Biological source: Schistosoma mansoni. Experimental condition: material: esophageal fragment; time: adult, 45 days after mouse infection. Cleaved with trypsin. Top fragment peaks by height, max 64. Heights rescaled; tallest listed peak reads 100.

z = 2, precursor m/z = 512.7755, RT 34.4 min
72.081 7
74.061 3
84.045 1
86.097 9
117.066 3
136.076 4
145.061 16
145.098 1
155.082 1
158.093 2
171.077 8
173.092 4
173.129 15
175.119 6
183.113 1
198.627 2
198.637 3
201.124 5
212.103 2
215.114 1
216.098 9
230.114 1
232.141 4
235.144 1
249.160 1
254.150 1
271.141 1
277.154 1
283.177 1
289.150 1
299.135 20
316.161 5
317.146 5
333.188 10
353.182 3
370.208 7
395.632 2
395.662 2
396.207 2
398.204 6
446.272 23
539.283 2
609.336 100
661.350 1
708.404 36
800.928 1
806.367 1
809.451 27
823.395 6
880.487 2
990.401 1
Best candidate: SGATVYLTGR [99%]
Modified residues: none
Chemical formula: C44H73N13O15
Error: +1.5 ppm
Intensity explained: 87%
Bond coverage: 8 of 9
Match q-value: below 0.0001
Species: Schistosoma mansoni
Residues whose order the peaks leave open: S1-G2
Assignments: y(1) +R = 175.119 | y(2) +G = 232.141 | y(3) +T = 333.188 | y(4) +L = 446.272 | y(5) +Y = 609.336 | y(6) +V = 708.404 | y(7) +T = 809.451 | y(8) +A = 880.487 | b(2) +SG = 145.061 | b(3) +A = 216.098 | b(4) +T = 317.146 | y(1)-NH3 = 158.093 | y(2)-NH3 = 215.114 | y(3)-NH3 = 316.161 | b(4)-H2O = 299.135 | b(5)-H2O = 398.204 | a(2) = 117.066 | a(4) = 289.150 | int AT-CO = 145.098 | int AT-H2O = 155.082 | int AT = 173.092 | int TV-CO = 173.129 | int TV-H2O = 183.113 | int TV = 201.124 | int GAT-H2O = 212.103 | int GAT = 230.114 | int YL-CO = 249.160 | int YL = 277.154 | imm. V = 72.081 | imm. T = 74.061 | imm. L/I = 86.097 | imm. Y = 136.076